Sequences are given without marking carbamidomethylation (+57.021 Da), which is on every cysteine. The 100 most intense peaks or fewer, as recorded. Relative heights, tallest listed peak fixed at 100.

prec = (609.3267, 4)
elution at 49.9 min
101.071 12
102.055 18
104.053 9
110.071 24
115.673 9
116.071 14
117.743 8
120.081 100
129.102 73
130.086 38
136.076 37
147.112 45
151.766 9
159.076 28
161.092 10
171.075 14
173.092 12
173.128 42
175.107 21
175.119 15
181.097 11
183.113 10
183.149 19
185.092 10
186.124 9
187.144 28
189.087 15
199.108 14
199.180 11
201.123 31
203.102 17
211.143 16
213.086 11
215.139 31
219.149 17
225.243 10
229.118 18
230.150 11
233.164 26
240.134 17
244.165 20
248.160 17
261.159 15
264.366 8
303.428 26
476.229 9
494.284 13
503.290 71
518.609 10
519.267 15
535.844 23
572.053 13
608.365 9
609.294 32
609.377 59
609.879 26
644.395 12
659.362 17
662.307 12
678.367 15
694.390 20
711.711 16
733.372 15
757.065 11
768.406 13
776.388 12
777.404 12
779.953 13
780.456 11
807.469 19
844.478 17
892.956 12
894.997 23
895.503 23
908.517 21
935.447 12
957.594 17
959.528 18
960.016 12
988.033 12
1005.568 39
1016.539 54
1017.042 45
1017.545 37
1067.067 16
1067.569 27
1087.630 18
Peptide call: ISTTGGETEETLKKLLQEEVTK, almost certain, 99%
Precursor mass error: -3.0 ppm
Explained intensity: 36%
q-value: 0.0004
Measured neutral mass: 2433.278 Da
Interpreted peaks:
- 101.071: Imm-Q
- 102.055: Imm-E
- 116.071: y(2)-NH3^2
- 129.102: y(1)-H2O
- 130.086: y(1)-NH3
- 147.112: y(1)
- 173.128: a(2)
- 183.113: b(2)-H2O
- 201.123: b(2)
- 230.150: y(2)-H2O
- 248.160: y(2)
- 711.711: y(19)^3
- 733.372: y(6)
- 779.953: y(13)^2
- 780.456: y(13)^2+i
- 844.478: y(14)^2
- 894.997: y(15)^2
- 895.503: y(15)^2+i
- 959.528: y(8)
- 988.033: y(17)^2
- 1016.539: y(18)^2
- 1017.042: y(18)^2+i
- 1017.545: y(18)^2+2i
- 1067.067: y(19)^2
- 1067.569: y(19)^2+i
- 1087.630: y(9)

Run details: Peptides were generated by digestion with trypsin. MS used: Q Exactive HF-X.